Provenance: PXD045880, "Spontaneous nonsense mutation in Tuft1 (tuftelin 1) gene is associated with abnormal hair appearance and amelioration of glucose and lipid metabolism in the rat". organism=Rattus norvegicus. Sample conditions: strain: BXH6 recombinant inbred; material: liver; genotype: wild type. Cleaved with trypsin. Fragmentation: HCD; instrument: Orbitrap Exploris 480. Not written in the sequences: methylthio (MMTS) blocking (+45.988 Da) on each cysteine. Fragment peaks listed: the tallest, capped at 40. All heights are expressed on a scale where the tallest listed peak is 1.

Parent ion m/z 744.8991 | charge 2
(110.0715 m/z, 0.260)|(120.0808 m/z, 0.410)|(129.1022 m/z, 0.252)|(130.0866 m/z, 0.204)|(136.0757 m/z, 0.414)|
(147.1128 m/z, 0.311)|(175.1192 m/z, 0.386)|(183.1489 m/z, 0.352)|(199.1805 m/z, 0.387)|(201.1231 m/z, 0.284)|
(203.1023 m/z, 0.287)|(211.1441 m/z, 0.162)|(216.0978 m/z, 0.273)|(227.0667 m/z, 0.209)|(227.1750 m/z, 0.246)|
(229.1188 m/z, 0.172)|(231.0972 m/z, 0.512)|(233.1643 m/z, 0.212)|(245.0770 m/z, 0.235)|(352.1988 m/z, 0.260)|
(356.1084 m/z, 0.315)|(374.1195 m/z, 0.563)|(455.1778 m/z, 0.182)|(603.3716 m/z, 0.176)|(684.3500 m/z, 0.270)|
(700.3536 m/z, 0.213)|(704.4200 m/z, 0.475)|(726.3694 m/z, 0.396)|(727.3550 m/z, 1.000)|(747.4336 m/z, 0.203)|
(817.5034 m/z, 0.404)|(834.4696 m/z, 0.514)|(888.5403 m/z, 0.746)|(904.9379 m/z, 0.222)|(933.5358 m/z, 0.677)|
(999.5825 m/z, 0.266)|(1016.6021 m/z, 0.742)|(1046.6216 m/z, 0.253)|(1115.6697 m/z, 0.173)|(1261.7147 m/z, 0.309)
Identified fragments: y1+ +K = 147.11 | y5+ = 603.37 | y6+ +T = 704.42 | y7+ +I = 817.50 | y8+ +A = 888.54 | y9+ +Q = 1016.60 | y10+ +V = 1115.67 | b2+ +ED = 245.08 | b3+ +E = 374.12 | y1-H2O+ = 129.10 | y1-NH3+ = 130.09 | b2-H2O+ = 227.07 | b3-H2O+ = 356.11 | b4-H2O+ = 455.18
Rank 1: EDEVQAITTLIEK (0.99)
Error: +7.9 ppm
Share of listed intensity explained: 36%
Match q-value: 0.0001
Protein's organism: Rattus norvegicus
Residues the ladder does not order: E1-D2, T9-E12